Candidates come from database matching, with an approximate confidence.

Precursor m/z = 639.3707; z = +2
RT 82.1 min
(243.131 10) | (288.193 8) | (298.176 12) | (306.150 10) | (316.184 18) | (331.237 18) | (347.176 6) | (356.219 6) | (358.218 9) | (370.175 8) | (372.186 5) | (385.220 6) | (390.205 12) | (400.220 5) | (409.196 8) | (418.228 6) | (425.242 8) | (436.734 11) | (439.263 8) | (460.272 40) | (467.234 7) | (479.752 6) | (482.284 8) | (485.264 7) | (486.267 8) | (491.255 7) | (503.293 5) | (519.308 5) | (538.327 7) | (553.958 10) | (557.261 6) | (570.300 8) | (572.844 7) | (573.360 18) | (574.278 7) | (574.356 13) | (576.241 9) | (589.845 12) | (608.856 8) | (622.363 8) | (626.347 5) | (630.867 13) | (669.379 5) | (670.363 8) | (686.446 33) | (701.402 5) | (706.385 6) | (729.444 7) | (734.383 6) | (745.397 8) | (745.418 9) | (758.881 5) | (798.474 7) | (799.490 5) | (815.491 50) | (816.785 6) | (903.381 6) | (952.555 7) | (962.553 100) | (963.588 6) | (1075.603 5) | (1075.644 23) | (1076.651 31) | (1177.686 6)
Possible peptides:
* TTLFELLEIAK, 99%
Formula: C60H100N12O18 | Precursor mass error: -0.8 ppm | Bonds covered: 7 of 10 | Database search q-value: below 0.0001 | Measured neutral mass: 1276.727 Da
Fragment assignments: y3 at 331.237 | y4 at 460.272 | y5 at 573.360 | y6 at 686.446 | y7 at 815.491 | y8 at 962.553 | y9 at 1075.644 | y9++ at 538.327 | b3 at 316.184 | y7-NH3 at 798.474 | b3-H2O at 298.176 | b5-H2O at 574.278 | a3 at 288.193 | p-NH3++ at 630.867 | int ELL at 356.219 | int LFE at 390.205 | int ELLE at 485.264

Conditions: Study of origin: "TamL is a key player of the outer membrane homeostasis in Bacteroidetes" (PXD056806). The sample was sourced from Flavobacterium johnsoniae. Sample conditions: medium: CYE medium. Proteins were subjected to digestion with trypsin. Recorded on timsTOF Pro.